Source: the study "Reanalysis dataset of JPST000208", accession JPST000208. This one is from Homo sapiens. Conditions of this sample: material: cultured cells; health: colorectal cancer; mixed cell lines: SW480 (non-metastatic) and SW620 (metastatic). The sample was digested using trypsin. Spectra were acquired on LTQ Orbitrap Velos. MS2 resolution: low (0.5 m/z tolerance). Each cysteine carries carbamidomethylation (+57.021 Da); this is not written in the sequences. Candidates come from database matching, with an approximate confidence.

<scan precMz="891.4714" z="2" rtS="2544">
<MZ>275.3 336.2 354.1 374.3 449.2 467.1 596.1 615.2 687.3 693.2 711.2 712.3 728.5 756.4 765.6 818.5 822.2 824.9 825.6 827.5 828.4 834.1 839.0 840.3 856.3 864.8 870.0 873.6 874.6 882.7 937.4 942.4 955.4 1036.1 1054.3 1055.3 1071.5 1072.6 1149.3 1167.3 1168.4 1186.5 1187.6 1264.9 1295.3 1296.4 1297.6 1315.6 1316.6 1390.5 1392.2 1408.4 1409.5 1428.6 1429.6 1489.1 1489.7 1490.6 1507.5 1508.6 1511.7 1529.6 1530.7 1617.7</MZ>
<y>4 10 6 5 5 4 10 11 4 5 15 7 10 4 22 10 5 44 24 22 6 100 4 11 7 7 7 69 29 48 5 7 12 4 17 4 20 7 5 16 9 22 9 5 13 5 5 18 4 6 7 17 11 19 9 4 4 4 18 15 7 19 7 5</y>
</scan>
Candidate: DHTLEDEDVIQIVKK (confidence 99%)
Modified residues: none | Formula: C77H128N20O28 | Backbone bonds with an ion: 14 of 14 | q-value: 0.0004 | Taxon: Homo sapiens | Neutral mass: 1780.928 Da
Assignments:
ion	m/z
y14++	834.1
prec-H2O++	882.7
y14-H2O++	824.9
y10	1186.5
y13++	765.6
y7	827.5
y9	1071.5
y13	1529.6
y12	1428.6
y11	1315.6
b13	1507.5
b12	1408.4
b9	1054.3
b10	1167.3
b13 M+1	1508.6
b6	711.2
b11	1295.3
b8	955.4
y5	615.2
b7	840.3
b12 M+1	1409.5
b5	596.1
b14++	818.5
y6	728.5
y10 M+1	1187.6
b10 M+1	1168.4
y12 M+1	1429.6
b6 M+1	712.3
y13 M+1	1530.7
y8	942.4
y13-H2O	1511.7
y9 M+1	1072.6
b12-H2O	1390.5
b3	354.1
y7 M+1	828.4
b8-H2O	937.4
y3	374.3
y11-H2O	1297.6
b14-H2O	1617.7
b7-H2O	822.2
b11 M+1	1296.4
b10-H2O	1149.3
b4-H2O	449.2
b6-H2O	693.2
y13-H2O++	756.4
b9-H2O	1036.1
b9 M+1	1055.3
y11 M+1	1316.6
b13-H2O	1489.7
b4	467.1
y2	275.3